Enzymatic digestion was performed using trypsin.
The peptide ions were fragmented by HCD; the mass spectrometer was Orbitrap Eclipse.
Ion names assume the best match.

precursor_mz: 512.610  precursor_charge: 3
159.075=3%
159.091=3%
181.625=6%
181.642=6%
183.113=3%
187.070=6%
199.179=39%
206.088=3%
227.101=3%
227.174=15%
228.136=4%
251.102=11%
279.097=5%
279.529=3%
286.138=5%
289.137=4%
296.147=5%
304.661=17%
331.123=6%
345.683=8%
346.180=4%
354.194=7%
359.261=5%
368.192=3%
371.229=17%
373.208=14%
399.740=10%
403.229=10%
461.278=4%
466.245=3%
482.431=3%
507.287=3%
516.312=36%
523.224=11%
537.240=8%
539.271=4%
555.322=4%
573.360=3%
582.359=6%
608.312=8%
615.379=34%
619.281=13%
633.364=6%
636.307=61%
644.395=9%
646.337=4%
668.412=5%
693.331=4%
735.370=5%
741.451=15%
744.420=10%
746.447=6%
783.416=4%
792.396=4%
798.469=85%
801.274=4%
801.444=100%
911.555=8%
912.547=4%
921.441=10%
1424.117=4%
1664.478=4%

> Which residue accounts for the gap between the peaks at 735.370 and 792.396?
The gap is 57.026, which matches glycine (G), residue mass 57.021.

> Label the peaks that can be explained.
403.229 -> y(3); 516.312 -> y(4); 615.379 -> y(5); 744.420 -> y(6); 801.444 -> y(7); 523.224 -> b(5); 636.307 -> b(6); 735.370 -> b(7); 368.192 -> b(7)²⁺; 792.396 -> b(8); 921.441 -> b(9); 555.322 -> y(10)-H2O²⁺; 619.281 -> b(6)-NH3; 608.312 -> a(6); 159.075 -> int(GE-CO); 187.070 -> int(GE); 286.138 -> int(VGE)

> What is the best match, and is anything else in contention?
1. VGHDNLVGEVIRID (high, 99%)

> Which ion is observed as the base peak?
m/z 801.444 is assigned as y(7), that is, the last 7 residues (GEVIRID), charge 1+.

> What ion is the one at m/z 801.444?
You are looking at y(7) at m/z 801.444, which corresponds to the last 7 residues (GEVIRID), charge 1+.

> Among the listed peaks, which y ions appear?
y3, y4, y5, y6 and y7.